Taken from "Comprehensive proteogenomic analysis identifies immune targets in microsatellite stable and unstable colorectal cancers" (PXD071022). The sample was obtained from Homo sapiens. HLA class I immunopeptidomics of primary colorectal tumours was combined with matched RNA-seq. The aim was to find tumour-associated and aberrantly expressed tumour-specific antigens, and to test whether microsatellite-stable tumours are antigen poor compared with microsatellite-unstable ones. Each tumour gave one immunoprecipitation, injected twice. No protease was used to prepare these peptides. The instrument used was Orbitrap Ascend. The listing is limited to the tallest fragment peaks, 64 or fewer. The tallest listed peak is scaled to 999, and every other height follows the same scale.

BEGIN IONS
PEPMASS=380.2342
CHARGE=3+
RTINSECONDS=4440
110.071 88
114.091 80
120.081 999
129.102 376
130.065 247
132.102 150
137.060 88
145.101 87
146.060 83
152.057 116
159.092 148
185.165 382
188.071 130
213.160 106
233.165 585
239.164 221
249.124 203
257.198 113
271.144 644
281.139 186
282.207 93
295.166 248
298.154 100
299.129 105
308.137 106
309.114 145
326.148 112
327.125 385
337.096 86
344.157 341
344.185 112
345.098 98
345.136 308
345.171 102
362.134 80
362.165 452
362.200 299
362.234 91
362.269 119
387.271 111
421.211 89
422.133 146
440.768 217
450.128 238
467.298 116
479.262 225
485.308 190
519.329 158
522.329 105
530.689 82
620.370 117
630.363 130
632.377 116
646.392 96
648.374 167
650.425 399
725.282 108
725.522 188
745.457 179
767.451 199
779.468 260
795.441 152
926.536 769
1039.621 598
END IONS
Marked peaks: 120.081 = immonium F, 926.536 = y7, 1039.621 = y8, 650.425 = y5, 185.165 = a2, 779.468 = y6, 295.166 = y2, 485.308 = internal EKKV, 745.457 = b6, 519.329 = internal KKVY, 132.102 = y1, 213.160 = b2, 522.329 = y4, 114.091 = y1-H2O
Interpretation: VLFEKKVYL (prob. 0.99)
PTMs: none | Chemical formula: C57H91N11O13 | Precursor mass error: +0.9 ppm | Share of listed intensity explained: 34% | Bonds covered: 8 of 8 | Taxon: Homo sapiens | Observed mass: 1137.681 Da | Order not shown by the fragments: none